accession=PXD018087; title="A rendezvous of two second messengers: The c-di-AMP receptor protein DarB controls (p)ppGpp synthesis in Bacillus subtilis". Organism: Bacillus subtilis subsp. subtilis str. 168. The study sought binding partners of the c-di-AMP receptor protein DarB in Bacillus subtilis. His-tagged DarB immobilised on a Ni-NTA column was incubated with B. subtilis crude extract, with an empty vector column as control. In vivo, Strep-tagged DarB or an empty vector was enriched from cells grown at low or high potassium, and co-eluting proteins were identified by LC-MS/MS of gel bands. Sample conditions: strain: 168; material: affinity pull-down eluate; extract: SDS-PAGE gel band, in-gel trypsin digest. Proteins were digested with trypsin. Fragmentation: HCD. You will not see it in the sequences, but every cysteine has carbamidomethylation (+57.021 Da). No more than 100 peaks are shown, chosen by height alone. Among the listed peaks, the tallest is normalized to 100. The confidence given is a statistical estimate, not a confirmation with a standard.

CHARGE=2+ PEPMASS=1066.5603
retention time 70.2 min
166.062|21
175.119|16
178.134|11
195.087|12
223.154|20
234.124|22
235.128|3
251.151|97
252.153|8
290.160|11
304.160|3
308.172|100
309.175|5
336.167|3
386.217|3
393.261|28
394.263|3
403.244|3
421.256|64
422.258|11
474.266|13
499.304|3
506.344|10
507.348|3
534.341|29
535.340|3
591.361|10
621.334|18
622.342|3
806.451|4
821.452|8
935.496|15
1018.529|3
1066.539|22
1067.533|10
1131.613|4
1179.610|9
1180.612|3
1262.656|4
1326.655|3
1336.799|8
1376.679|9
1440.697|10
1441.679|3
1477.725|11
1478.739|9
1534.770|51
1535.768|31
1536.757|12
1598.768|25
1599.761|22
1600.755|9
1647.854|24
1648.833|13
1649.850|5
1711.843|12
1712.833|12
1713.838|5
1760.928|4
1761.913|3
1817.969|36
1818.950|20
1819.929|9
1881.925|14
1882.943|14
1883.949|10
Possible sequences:
1) LHGLIGTNM(+15.99)IMNSIFGLER | 95%
Modifications: oxidation on M9 | Formula: C93H154N26O27S2 | Monoisotopic mass: 2131.0918 Da | Precursor mass error: +6.7 ppm | Explained intensity: 72% | Bonds covered: 14 of 18 | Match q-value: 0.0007 | Protein match: Cyclic di-AMP receptor B (darB, O31698) | Location: 57-75 | Observed mass: 2131.106 Da | Order not fixed by the main ion series: L1-H2, I10-M11, S13-I14, G16-L17
Interpreted peaks:
  175.119 y1
  195.087 internal-HG
  223.154 a2
  251.151 b2
  252.153 b2+i
  290.160 b3-H2O
  304.160 y2
  308.172 b3
  309.175 b3+i
  393.261 a4
  394.263 a4+i
  403.244 b4-H2O
  421.256 b4
  422.258 b4+i
  474.266 y4
  506.344 a5
  507.348 a5+i
  534.341 b5
  535.340 b5+i
  591.361 b6
  621.334 y5
  622.342 y5+i
  806.451 b8
  821.452 y7
  935.496 y8
  1179.610 y10
  1180.612 y10+i
  1262.656 y11-CH4SO
  1326.655 y11
  1440.697 y12
  1534.770 y14-CH4SO
  1535.768 y14-CH4SO+i
  1598.768 y14
  1599.761 y14+i
  1600.755 y14+2i
  1647.854 y15-CH4SO
  1711.843 y15
  1712.833 y15+i
  1713.838 y15+2i
  1760.928 y16-CH4SO